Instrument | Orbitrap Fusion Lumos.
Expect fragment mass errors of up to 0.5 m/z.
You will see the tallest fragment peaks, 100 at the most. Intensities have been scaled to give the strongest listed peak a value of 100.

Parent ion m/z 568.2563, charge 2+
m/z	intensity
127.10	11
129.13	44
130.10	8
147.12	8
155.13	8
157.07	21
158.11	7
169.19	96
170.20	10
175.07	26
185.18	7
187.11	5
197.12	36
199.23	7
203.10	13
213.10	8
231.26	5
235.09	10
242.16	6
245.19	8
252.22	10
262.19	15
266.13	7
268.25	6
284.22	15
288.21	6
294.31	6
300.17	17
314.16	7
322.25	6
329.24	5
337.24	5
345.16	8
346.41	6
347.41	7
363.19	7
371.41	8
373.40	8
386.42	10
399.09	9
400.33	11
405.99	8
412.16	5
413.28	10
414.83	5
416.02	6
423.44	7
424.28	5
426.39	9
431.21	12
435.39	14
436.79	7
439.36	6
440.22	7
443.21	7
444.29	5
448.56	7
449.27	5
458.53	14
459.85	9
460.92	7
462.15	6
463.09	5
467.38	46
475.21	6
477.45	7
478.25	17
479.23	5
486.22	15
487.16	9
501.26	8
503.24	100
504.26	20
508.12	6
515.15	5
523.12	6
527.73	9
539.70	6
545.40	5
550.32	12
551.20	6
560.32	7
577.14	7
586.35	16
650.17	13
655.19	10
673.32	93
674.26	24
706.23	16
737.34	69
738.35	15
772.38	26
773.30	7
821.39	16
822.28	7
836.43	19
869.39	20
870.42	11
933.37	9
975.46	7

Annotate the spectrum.
y2+ +SR (262.19); y5+ +PGS (503.24); y5++ (252.22); y6+ +M(ox) (650.17); y7+ +S (737.34); y8+ +V (836.43); y9+ +P (933.37); y9++ (467.38); b2+ +SD (203.10); b3+ +P (300.17); b4+ +V (399.09); b5+ +S (486.22); y1-H2O+ (157.07); y2-NH3+ (245.19); a2+ or y1+ (175.07); y5+ iso1 (504.26); y7+ iso1 (738.35)

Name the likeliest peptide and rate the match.
SDPVSM(ox)PGSSR
Confidence: 0.99

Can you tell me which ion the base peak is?
The ion y5+ accounts for m/z 503.24: the last 5 residues (PGSSR), charge 1+.